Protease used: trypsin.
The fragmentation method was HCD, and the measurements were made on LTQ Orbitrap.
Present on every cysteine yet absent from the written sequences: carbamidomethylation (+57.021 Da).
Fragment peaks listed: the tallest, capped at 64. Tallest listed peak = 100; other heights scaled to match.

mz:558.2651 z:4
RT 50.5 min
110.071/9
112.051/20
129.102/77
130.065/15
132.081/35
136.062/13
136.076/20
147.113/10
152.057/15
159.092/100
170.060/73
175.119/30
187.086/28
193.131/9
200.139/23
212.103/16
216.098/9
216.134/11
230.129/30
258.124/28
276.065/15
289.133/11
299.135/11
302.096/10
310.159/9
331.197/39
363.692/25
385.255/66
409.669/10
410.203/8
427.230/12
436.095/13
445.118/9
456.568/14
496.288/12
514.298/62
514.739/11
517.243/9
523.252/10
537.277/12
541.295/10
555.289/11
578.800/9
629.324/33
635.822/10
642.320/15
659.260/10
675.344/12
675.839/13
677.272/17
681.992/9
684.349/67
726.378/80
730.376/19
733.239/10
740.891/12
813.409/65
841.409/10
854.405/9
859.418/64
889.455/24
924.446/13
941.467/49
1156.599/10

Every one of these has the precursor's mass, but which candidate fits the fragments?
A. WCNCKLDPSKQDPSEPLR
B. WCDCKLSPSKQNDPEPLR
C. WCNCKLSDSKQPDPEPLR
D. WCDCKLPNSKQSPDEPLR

Choice D, WCDCKLPNSKQSPDEPLR.

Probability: 99%
Marked peaks: y1 (175.119) | y3 (385.255) | y3^2+ (193.131) | y4 (514.298) | y5 (629.324) | y6 (726.378) | y6^2+ (363.692) | y7 (813.409) | y8 (941.467) | y10 (1156.599) | y10^2+ (578.800) | y11^2+ (635.822) | y12^2+ (684.349) | y12^3+ (456.568) | y13^2+ (740.891) | y17^3+ (681.992) | y4-H2O (496.288) | y8-NH3 (924.446) | y12-H2O^2+ (675.344) | y12-NH3^2+ (675.839) | b5-NH3 (733.239) | int. PN (212.103) | int. QS (216.098) | int. SK (216.134) | int. CD (276.065) | int. CK (289.133) | int. PNS (299.135) | int. PNSK (427.230) | int. CDC (436.095) | int. DCKL (517.243) | int. PNSKQ (555.289) | int. PNSKQS (642.320) | imm(W) (159.092)